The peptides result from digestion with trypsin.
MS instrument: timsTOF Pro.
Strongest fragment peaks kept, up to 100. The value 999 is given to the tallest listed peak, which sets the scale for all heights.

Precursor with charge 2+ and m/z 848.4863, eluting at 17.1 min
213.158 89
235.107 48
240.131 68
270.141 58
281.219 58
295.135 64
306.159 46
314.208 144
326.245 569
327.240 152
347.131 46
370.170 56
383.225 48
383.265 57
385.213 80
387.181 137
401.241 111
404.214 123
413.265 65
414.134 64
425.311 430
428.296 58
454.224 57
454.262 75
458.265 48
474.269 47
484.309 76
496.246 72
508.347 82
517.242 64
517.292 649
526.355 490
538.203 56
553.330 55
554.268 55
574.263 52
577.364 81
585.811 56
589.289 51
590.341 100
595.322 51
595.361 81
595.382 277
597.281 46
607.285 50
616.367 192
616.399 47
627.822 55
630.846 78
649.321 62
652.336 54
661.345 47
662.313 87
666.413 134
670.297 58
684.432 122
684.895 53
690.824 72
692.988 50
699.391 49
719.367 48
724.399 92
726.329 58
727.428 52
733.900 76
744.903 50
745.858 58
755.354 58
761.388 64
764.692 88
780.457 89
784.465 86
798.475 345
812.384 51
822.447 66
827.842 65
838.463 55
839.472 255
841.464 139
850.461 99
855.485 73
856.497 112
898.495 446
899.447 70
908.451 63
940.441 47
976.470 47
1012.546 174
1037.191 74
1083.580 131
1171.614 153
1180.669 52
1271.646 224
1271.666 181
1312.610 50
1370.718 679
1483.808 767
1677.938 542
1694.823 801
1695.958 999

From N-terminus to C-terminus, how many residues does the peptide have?
Residues: 16.

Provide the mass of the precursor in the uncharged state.
Taking the proton mass 1.00728 off the m/z and then multiplying by 2 gives 1694.958 Da.

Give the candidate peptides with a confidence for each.
LVIVTSANGPQVLQEK, 99%

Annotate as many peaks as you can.
404.214 is y3; 517.292 is y4; 616.367 is y5; 841.464 is y7; 898.495 is y8; 1012.546 is y9; 1083.580 is y10; 585.811 is y11 2+; 1271.666 is y12; 1370.718 is y13; 1483.808 is y14; 213.158 is b2; 326.245 is b3; 425.311 is b4; 526.355 is b5; 684.432 is b7; 798.475 is b8; 855.485 is b9; 387.181 is y3-NH3; 627.822 is y12-NH3 2+; 733.900 is y14-NH3 2+; 508.347 is b5-H2O; 595.382 is b6-H2O; 666.413 is b7-H2O; 780.457 is b8-H2O; 838.463 is b9-NH3; 839.472 is parent-H2O 2+; 1695.958 is parent; 314.208 is internal IVT; 401.241 is internal IVTS

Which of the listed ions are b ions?
b2, b3, b4, b5, b7, b8 and b9.

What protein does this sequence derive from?
Protein AST1 (AST1, P35183), residues 229 to 244.